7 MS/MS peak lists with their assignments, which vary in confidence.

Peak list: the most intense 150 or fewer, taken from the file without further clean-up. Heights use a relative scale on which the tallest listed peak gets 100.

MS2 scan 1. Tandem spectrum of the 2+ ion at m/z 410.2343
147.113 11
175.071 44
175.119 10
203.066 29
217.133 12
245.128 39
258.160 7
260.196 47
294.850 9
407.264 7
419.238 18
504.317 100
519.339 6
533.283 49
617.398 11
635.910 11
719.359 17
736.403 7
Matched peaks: 147.113: y1 +K, 260.196: y2 +L, 407.264: y3 +F, 504.317: y4 +P, 617.398: y5 +L, 203.066: b2 +DS, 175.071: a2, 217.133: int PF-CO, 245.128: int PF
Sequence: DSLPFLK (0.90)
Elemental formula: C39H62N8O11
Intensity explained: 69%
Organism: Caenorhabditis elegans

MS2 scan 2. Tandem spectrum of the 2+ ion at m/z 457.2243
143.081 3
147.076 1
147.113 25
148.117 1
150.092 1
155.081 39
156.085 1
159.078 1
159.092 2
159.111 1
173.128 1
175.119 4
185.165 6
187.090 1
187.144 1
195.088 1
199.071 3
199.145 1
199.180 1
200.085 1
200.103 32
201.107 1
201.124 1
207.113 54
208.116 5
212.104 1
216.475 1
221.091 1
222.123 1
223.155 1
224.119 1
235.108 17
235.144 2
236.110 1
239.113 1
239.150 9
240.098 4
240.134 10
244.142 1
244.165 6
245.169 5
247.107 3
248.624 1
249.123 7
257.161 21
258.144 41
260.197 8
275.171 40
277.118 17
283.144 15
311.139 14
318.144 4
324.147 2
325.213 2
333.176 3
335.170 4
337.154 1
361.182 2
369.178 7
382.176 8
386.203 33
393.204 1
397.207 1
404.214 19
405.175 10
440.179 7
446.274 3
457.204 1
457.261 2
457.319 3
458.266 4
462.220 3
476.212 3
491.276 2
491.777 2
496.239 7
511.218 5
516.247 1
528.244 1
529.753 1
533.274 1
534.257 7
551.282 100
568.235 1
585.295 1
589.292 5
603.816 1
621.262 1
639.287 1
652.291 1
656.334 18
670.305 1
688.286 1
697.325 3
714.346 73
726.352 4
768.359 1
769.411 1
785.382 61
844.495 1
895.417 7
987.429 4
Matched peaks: 147.113: y1 +K, 275.171: y2 +Q, 404.214: y3 +E, 551.282: y4 +F, 714.346: y5 +Y, 785.382: y6 +A, 200.103: b3 +GAA, 257.161: y2-H2O, 258.144: y2-NH3, 386.203: y3-H2O, 533.274: y4-H2O, 534.257: y4-NH3, 697.325: y5-NH3, 768.359: y6-NH3, 621.262: b6-H2O, 143.081: int AA, 207.113: int AY-CO, 235.108: int AY, 249.123: int FE-CO, 277.118: int FE, 283.144: int YF-CO, 311.139: int YF, 382.176: int AYF, 405.175: int FEQ, 440.179: int YFE, 511.218: int AYFE, 148.117: y1 isotope, 201.107: b3 isotope, 208.116: int AY-CO isotope, 236.110: int AY isotope
Sequence: GAAYFEQK (0.98)
Elemental formula: C42H60N10O13
Intensity explained: 73%
Organism: Caenorhabditis elegans

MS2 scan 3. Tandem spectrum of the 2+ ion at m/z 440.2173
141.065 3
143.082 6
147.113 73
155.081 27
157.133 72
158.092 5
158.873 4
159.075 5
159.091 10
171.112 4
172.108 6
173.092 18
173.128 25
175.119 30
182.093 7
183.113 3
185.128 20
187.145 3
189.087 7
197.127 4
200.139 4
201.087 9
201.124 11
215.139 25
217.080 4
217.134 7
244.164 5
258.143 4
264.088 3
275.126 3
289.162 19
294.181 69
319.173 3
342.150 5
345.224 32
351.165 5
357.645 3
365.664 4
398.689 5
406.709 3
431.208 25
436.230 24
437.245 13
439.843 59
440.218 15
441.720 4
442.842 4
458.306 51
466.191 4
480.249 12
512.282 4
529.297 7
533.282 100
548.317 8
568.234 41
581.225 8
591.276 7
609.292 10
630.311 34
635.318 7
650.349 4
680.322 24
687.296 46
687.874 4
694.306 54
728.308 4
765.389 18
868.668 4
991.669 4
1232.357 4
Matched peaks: nothing assigned
Sequence: unknown

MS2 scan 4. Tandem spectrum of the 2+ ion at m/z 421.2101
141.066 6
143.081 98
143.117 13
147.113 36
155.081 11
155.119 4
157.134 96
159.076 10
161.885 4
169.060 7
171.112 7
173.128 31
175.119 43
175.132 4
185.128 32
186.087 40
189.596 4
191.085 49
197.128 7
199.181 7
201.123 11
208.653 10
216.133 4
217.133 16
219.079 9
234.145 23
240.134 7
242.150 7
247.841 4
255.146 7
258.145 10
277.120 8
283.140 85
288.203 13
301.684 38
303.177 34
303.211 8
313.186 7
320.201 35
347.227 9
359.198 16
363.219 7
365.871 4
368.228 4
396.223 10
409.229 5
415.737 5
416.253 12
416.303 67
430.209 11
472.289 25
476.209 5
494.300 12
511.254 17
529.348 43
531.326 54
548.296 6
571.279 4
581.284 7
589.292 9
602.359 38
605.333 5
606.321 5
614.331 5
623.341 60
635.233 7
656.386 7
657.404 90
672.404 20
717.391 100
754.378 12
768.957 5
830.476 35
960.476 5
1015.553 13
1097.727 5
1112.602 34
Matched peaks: 147.113: y1 +K, 234.145: y2 +S, 347.227: y3 +L, 494.300: y4 +F, 623.341: y5 +E, 754.378: y6 +M, 219.079: b2 +SM, 216.133: y2-H2O, 605.333: y5-H2O, 606.321: y5-NH3, 191.085: a2
Sequence: SMEFLSK (0.90)
Elemental formula: C37H60N8O12S
Intensity explained: 14%
Organism: Caenorhabditis elegans

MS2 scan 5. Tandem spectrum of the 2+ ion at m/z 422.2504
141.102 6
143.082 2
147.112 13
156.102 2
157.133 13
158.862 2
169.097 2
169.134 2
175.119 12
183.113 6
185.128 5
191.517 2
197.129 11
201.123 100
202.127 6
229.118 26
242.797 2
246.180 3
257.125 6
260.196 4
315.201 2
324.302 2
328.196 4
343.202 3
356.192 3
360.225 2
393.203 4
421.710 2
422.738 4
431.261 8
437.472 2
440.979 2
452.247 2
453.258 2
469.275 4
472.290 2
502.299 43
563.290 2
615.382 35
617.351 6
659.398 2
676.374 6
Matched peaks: 147.112: y1 +K, 246.180: y2 +V, 360.225: y3 +N, 431.261: y4 +A, 502.299: y5 +A, 615.382: y6 +L, 229.118: b2 +DL, 201.123: a2, 143.082: int AA, 157.133: int LA-CO, 185.128: int LA, 257.125: int AAN, 356.192: int AANV, 202.127: a2 isotope
Sequence: DLLAANVK (0.95)
Elemental formula: C37H66N10O12
Intensity explained: 72%
Organism: Caenorhabditis elegans

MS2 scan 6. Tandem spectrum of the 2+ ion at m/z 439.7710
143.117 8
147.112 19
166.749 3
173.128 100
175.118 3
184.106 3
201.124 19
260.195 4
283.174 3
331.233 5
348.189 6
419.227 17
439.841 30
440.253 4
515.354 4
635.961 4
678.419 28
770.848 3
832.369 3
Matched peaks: 147.112: y1 +K, 260.195: y2 +L, 331.233: y3 +A, 515.354: y5 +AI, 678.419: y6 +Y, 201.124: b2 +TV, 173.128: a2, 348.189: int YAI, 419.227: int YAIA
Sequence: TVYAIALK (0.90)
Elemental formula: C42H71N9O11
Intensity explained: 76%
Organism: Caenorhabditis elegans

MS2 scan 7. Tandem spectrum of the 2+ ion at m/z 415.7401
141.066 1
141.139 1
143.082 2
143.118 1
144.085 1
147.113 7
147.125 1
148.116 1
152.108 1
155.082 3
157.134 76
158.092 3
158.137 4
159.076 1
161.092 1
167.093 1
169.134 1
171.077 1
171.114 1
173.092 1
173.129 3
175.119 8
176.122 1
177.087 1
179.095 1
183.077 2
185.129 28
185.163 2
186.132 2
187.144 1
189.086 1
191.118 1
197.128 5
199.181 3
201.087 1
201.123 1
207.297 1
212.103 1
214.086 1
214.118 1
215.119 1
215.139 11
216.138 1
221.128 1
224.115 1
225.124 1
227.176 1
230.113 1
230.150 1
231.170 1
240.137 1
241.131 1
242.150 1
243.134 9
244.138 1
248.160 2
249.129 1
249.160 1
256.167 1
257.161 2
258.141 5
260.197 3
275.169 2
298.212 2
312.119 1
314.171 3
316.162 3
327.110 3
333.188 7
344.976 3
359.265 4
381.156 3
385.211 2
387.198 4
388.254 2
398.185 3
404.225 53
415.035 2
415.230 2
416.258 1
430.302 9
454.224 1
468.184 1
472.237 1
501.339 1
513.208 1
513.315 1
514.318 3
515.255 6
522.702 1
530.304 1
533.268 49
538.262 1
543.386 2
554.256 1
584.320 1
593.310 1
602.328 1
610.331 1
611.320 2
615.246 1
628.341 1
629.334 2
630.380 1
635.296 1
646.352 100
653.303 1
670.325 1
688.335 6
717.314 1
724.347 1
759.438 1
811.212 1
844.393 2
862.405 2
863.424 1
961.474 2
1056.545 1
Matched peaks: 175.119: y1 +R, 333.188: y3 +GT, 404.225: y4 +A, 533.268: y5 +E, 646.352: y6 +L, 759.438: y7 +I, 185.129: b2 +AI, 298.212: b3 +L, 158.092: y1-NH3, 316.162: y3-NH3, 387.198: y4-NH3, 515.255: y5-H2O, 628.341: y6-H2O, 157.134: a2, 141.066: int GT-H2O, 159.076: int GT, 173.092: int EA-CO, 183.077: int EA-H2O, 199.181: int IL-CO, 201.087: int EA, 212.103: int AGT-H2O, 215.139: int LE-CO, 225.124: int LE-H2O, 227.176: int IL, 230.113: int AGT, 243.134: int LE, 314.171: int LEA, 158.137: a2 isotope, 176.122: y1 isotope, 186.132: b2 isotope, 244.138: int LE isotope
Sequence: AILEAGTR (0.98)
Elemental formula: C35H63N11O12
Intensity explained: 76%

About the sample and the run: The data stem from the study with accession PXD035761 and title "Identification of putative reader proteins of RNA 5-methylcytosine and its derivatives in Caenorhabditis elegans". The sample was obtained from Caenorhabditis elegans. Whole-worm lysate pulldown with biotinylated modified RNA baits; TCEP reduction, iodoacetamide alkylation, Lys-C/trypsin digestion, C18 desalting; nano RP-LC (50 cm EASY-Spray C18, 4 h gradient) on Q Exactive, DDA top-15 HCD; MaxQuant, iBAQ. Conditions of this sample: material: whole worm lysate, RNA bait pulldown; time: gravid adult; medium: NGM plates with E. coli HB101. Digestion of the proteins employed trypsin. Spectra were acquired on Q Exactive. Charge deconvolution was applied to those fragments whose charge was readable.